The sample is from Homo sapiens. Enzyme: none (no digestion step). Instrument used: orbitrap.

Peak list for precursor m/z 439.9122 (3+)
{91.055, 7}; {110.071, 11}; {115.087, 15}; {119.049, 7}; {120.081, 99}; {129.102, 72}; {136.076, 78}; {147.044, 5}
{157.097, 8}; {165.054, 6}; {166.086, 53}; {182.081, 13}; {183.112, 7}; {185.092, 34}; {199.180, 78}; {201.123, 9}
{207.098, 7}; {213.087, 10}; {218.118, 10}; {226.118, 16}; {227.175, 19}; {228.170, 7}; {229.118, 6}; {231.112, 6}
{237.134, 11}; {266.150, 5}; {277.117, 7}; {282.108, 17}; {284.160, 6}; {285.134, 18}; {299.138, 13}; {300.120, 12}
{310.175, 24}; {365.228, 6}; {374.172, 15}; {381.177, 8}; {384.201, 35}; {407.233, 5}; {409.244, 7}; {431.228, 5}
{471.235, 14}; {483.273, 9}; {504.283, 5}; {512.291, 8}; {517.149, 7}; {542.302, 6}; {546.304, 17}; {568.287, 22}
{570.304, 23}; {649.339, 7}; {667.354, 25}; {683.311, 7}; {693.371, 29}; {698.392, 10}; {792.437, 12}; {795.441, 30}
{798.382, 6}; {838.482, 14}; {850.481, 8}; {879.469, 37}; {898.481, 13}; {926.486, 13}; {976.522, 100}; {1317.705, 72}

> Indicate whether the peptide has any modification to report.
No, nothing to report.

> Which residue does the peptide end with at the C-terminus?
Tyrosine (Y).

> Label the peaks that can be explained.
y1: 182.081
y2: 310.175
y3: 409.244
y4: 546.304
y5: 693.371
y6: 792.437
y7: 879.469
y8: 976.522
b2: 227.175
a2: 199.180
internal PS-CO: 157.097
internal PS: 185.092
internal LD-CO: 201.123
internal DP: 213.087
internal VK: 228.170
internal LD: 229.118
internal HV: 237.134
internal PSV-H2O: 266.150
internal DPS-H2O: 282.108
internal PSV: 284.160
internal FH: 285.134
internal DPS: 300.120
internal HVK: 365.228
internal VFH: 384.201
internal PSVF: 431.228
internal SVFH: 471.235
internal VFHV: 483.273
internal PSVFH: 568.287
internal PSVFHV: 667.354
H immonium: 110.071
F immonium: 120.081
Y immonium: 136.076

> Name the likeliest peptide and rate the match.
  LLDPSVFHVKY (99%)

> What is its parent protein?
Nucleolar complex protein 4 homolog (NOC4L, Q9BVI4), residues 333 to 343.

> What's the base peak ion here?
Ion: y8. m/z: 976.522. Corresponds to the last 8 residues (PSVFHVKY), charge 1+.

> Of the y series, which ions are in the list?
y1, y2, y3, y4, y5, y6, y7 and y8.